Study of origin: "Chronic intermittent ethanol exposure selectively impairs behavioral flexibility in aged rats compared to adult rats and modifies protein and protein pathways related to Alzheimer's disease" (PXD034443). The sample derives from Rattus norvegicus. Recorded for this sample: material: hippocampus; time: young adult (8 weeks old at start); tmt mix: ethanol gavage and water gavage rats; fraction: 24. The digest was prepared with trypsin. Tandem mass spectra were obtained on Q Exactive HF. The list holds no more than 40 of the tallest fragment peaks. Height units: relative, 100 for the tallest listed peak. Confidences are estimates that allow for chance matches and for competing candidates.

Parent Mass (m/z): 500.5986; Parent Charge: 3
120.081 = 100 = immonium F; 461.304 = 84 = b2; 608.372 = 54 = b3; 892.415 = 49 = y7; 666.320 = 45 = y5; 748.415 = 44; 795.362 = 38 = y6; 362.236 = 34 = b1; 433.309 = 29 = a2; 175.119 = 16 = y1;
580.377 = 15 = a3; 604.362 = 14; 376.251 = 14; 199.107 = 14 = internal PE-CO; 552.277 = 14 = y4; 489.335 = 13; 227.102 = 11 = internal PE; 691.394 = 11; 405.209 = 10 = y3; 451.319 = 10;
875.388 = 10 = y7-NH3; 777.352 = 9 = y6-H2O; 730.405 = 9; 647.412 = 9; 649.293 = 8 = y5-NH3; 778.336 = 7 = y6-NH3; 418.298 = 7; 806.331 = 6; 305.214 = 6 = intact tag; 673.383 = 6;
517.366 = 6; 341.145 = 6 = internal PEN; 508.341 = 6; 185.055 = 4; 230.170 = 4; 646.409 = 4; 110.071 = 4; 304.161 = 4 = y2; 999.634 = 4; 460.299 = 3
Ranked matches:
1) [TMTpro]-GVFPENFTER | 99%
Modifications: a TMTpro tag on the N-terminus; Elemental formula: C62[13C]7H103N15[15N]2O20; Calculated mass: 1498.7741 Da; Share of listed intensity explained: 76%; Cleavages seen: 9 of 9; Source protein: Myc box-dependent-interacting protein 1 (Bin1, O08839); Protein's organism: Rattus norvegicus; Measured neutral mass: 1498.774 Da; Stretches of unproven order: none